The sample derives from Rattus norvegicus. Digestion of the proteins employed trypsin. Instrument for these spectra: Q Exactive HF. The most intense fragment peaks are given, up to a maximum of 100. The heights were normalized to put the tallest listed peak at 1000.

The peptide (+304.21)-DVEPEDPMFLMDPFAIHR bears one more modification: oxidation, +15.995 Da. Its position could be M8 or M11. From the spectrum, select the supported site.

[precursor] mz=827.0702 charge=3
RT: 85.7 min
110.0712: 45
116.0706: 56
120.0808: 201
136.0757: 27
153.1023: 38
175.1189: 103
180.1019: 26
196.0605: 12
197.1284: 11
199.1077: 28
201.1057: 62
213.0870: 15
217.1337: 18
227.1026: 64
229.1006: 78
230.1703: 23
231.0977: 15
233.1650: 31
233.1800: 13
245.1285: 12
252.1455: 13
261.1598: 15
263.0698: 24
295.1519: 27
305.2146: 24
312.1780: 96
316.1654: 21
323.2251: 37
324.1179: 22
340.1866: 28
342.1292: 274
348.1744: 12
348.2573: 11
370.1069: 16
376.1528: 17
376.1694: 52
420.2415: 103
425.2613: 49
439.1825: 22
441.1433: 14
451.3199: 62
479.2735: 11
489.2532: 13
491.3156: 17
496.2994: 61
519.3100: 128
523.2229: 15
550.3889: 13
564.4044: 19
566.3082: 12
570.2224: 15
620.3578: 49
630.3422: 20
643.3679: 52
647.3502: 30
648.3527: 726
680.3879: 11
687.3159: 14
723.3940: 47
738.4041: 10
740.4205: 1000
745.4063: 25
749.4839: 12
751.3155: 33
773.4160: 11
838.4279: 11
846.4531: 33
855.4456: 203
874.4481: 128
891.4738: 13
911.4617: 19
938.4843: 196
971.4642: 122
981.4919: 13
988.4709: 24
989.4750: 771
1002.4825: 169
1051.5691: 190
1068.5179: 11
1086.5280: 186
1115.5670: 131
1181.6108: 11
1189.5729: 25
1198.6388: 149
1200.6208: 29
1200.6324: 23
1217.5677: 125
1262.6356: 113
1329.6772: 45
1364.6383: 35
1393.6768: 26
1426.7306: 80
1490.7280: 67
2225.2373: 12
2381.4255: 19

M11 fits y8 at 1002.4825, y9 at 1115.5670 and b8 at 1217.5677; the alternative, M8, fails to. The location is M11: (+304.21)-DVEPEDPMFLM(+15.99)DPFAIHR.

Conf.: 99%
Assignments: {"immonium H": 110.0712, "immonium F": 120.0808, "y1": 175.1189, "internal-EP-CO": 199.1077, "internal-PM-CO": 201.1057, "internal-DP": 213.0870, "internal-PF-CO": 217.1337, "internal-EP": 227.1026, "internal-PM": 229.1006, "internal-FL-CO": 233.1650, "internal-PF": 245.1285, "internal-FL": 261.1598, "internal-M(+15.99)D": 263.0698, "y2-NH3": 295.1519, "tag ion": 305.2146, "y2": 312.1780, "internal-PFA": 316.1654, "internal-PED-H2O": 324.1179, "internal-PED": 342.1292, "internal-LM(+15.99)D": 376.1528, "internal-PMF": 376.1694, "b1": 420.2415, "y3": 425.2613, "internal-PEDP": 439.1825, "y4-NH3": 479.2735, "internal-PMFL": 489.2532, "a2": 491.3156, "y4": 496.2994, "b2": 519.3100, "internal-FLM(+15.99)D": 523.2229, "internal-PFAIH": 566.3082, "internal-PEDPM": 570.2224, "a3": 620.3578, "b3-H2O": 630.3422, "y5": 643.3679, "b3": 648.3527, "y6-NH3": 723.3940, "y6": 740.4205, "b4": 745.4063, "internal-PMFLM(+15.99)D": 751.3155, "y7-NH3": 838.4279, "a5": 846.4531, "y7": 855.4456, "b5": 874.4481, "y8-CH4SO": 938.4843, "b6-H2O": 971.4642, "b6": 989.4750, "y8": 1002.4825, "y9-CH4SO": 1051.5691, "b7-H2O": 1068.5179, "b7": 1086.5280, "y9": 1115.5670, "a8": 1189.5729, "y10-CH4SO": 1198.6388, "b8": 1217.5677, "y10": 1262.6356, "y11-CH4SO": 1329.6772, "b9": 1364.6383, "y11": 1393.6768, "y12-CH4SO": 1426.7306, "y12": 1490.7280}